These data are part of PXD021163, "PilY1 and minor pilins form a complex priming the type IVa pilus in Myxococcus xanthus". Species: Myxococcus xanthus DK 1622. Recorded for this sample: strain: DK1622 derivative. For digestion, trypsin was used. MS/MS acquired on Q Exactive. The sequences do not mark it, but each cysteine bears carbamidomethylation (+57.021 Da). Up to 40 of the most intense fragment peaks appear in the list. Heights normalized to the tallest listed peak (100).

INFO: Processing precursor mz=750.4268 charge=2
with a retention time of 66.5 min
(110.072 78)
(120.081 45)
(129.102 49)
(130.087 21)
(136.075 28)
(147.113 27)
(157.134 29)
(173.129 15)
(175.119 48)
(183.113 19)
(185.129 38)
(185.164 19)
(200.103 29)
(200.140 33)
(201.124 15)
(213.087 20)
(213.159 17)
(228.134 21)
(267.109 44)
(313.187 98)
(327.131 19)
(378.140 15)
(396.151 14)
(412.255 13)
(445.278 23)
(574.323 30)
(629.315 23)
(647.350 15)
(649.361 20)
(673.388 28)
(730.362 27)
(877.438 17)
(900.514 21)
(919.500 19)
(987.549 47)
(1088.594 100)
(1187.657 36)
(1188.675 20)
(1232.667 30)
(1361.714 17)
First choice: LAQVTSNLVENALK
Match probability: 0.99
Modifications: none; Formula: C65H114N18O22; Error: +2.4 ppm; Bond coverage: 9 of 13; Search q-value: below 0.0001; Species: Myxococcus xanthus; Measured neutral mass: 1498.839 Da; Residues the ladder does not order: L1-A2, N7-L8, N11-L13
Fragment matches:
(110.072 78) <?>
(120.081 45) <?>
(129.102 49) <y1-H2O>
(130.087 21) <y1-NH3>
(136.075 28) <?>
(147.113 27) <y1>
(157.134 29) <a2>
(173.129 15) <internal VT-CO>
(175.119 48) <?>
(183.113 19) <internal VT-H2O>
(185.129 38) <b2>
(185.164 19) <internal LV-CO>
(200.103 29) <internal AQ>
(200.140 33) <internal QV-CO>
(201.124 15) <internal VT>
(213.087 20) <?>
(213.159 17) <internal LV>
(228.134 21) <internal QV>
(267.109 44) <?>
(313.187 98) <b3>
(327.131 19) <?>
(378.140 15) <?>
(396.151 14) <?>
(412.255 13) <b4>
(445.278 23) <y4>
(574.323 30) <y5>
(629.315 23) <?>
(647.350 15) <?>
(649.361 20) <y12-H2O 2+>
(673.388 28) <y6>
(730.362 27) <?>
(877.438 17) <?>
(900.514 21) <y8>
(919.500 19) <?>
(987.549 47) <y9>
(1088.594 100) <y10>
(1187.657 36) <y11>
(1188.675 20) <?>
(1232.667 30) <?>
(1361.714 17) <?>
Another precursor seems to contribute: HEEAIQFLEGAVR (2+), giving 175.119 [y1], 267.109 [b2], 396.151 [b3], 919.500 [y8], 1232.667 [y11], 1361.714 [y12]